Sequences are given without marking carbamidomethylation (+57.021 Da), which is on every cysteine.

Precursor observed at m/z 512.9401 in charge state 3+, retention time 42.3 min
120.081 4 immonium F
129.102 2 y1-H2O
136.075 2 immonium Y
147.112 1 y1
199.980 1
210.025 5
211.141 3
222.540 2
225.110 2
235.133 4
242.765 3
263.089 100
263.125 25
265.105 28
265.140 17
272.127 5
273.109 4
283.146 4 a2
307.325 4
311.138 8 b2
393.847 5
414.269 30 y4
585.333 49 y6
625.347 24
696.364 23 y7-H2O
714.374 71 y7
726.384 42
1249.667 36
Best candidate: YFVVTGGVEGNPGLK
Certainty: 0.90
Modifications: none
Calculated mass: 1535.7984 Da
Error: +0.1 ppm
Measured neutral mass: 1535.798 Da

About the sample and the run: The protease here was trypsin. Data were collected on Q Exactive.